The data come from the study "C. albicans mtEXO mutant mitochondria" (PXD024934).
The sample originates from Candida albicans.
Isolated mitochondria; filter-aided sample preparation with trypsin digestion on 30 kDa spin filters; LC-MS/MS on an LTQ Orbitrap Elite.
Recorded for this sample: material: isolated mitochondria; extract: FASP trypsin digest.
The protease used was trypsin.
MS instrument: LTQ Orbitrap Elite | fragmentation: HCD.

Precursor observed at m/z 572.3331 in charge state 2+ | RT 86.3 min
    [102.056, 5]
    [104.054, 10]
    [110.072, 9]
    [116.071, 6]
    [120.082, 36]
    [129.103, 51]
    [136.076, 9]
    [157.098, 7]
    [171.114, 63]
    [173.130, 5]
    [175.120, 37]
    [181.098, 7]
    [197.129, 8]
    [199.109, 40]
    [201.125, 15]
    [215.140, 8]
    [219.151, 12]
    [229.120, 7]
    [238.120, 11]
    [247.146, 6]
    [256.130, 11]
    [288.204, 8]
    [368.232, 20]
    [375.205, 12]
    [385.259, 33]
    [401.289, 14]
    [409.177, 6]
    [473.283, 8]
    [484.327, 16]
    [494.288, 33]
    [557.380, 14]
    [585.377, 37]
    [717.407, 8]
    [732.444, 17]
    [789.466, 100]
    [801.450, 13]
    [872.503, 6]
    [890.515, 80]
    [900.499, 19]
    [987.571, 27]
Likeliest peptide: GVPTGFTVPIR - very strong, 99%
Modified residues: none
Monoisotopic mass: 1142.6448 Da
Error: +6.0 ppm
Backbone bonds with an ion: 9 of 10
Source protein: Mis12p (MIS12, A0A1D8PRL4)
Neutral mass: 1142.652 Da
Order not fixed by the main ion series: G1-V2
Peaks accounted for: [(120.082, "immonium F"), (129.103, "a2"), (157.098, "b2"), (171.114, "int(PT-CO)"), (173.130, "int(TV-CO)"), (175.120, "y1"), (181.098, "int(PT-H2O)"), (197.129, "int(VP)"), (199.109, "int(PT)"), (201.125, "int(TV)"), (238.120, "int(PTG-H2O)"), (256.130, "int(PTG)"), (288.204, "y2"), (368.232, "y3-NH3"), (385.259, "y3"), (484.327, "y4"), (494.288, "y9^2+"), (585.377, "y5"), (732.444, "y6"), (789.466, "y7"), (872.503, "y8-H2O"), (890.515, "y8"), (987.571, "y9")]